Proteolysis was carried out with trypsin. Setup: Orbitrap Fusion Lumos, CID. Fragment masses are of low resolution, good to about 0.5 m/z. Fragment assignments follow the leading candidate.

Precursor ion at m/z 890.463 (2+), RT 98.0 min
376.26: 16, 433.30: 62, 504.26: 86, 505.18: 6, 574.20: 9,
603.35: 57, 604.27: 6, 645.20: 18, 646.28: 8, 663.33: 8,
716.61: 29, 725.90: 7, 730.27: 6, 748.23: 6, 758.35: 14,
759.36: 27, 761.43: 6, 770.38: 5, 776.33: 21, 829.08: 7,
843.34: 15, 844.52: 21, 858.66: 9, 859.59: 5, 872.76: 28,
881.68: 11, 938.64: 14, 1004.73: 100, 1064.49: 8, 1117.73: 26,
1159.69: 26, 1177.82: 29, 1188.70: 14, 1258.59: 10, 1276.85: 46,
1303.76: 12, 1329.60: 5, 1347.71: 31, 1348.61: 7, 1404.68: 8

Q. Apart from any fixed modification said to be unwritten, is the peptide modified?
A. Yes - carbamidomethylation on C8 and a TMT 6/10/11-plex tag on K14.

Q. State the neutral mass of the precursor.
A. 1778.911 Da, obtained as 2 × (m/z − 1.00728).

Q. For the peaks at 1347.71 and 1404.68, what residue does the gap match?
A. The gap amounts to 56.97; the matching residue is glycine (G) at residue mass 57.02.

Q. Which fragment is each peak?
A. 376.26 [y1], 433.30 [y2], 504.26 [y3], 603.35 [y4], 716.61 [y5], 844.52 [y6], 1004.73 [y7], 1117.73 [y8], 1188.70 [y9], 1303.76 [y10], 725.90 [y11 2+], 761.43 [y12 2+], 663.33 [b6], 776.33 [b7], 1064.49 [b9], 1276.85 [b11], 1347.71 [b12], 1404.68 [b13], 574.20 [b5-H2O], 645.20 [b6-H2O], 758.35 [b7-H2O], 1159.69 [b10-H2O], 1258.59 [b11-H2O], 1329.60 [b12-H2O], 748.23 [a7], 881.68 [parent-H2O 2+], 505.18 [y3 13C], 604.27 [y4 13C], 646.28 [b6-H2O 13C], 1348.61 [b12 13C]

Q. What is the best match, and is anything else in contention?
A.
1. EEAFDAIC[Carbamidomethyl]QLVAGK[TMT6plex] - 0.99

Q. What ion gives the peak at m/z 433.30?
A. Ion y2 is the peak at m/z 433.30: the last 2 residues (GK), charge 1+.

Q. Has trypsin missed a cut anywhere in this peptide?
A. The peptide contains none.

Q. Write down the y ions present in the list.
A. y1, y2, y3, y4, y5, y6, y7, y8, y9, y10, y11 and y12.

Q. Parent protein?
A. Tubulin polymerization-promoting protein family member 3 (TPPP3, Q9BW30), residues 93 to 106.